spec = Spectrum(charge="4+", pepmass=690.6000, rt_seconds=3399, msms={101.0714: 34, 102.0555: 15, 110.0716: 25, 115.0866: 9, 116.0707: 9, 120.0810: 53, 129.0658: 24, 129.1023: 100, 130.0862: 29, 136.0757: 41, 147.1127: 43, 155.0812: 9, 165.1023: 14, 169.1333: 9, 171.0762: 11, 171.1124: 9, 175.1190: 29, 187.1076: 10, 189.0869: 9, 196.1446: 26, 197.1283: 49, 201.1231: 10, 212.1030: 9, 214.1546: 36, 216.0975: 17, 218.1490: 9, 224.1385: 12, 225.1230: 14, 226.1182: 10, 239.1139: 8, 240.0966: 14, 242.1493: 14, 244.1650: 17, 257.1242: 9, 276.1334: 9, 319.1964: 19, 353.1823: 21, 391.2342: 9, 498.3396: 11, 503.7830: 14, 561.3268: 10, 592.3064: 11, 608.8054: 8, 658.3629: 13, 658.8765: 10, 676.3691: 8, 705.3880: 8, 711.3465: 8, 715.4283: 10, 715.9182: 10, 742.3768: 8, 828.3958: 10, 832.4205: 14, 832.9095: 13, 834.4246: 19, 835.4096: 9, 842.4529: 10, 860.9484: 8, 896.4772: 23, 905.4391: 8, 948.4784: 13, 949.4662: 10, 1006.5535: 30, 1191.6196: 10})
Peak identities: y1 (147.11) | y2 (218.15) | y3 (319.20) | y5 (561.33) | y8 (948.48) | b2 (242.15) | y1-H2O (129.10) | y1-NH3 (130.09) | y2-NH3 (201.12) | b2-H2O (224.14) | b2-NH3 (225.12) | b3-NH3 (353.18) | b14-H2O^2+ (832.91) | a1 (101.07) | a2 (214.15) | imm(E) (102.06)
Candidates, best first:
- QIQQLESNNRDLQDKNC(cam)LLETAK isolated at M+1 - 85%
- another sequence or form - 15%
PTMs: carbamidomethylation on C17; Share of listed intensity explained: 36%; Residues the ladder does not order: Q1-I2, Q3-K15, N16-L18, L19-E20

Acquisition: Sampled organism(s): Homo sapiens. The sample: material: peripheral blood mononuclear cells; treatment: inflammatory stimulation; extract: nuclear proteins; method: Q Exactive LC-MS/MS. Peptides were produced with trypsin as the protease. For these spectra the fragmentation method was HCD.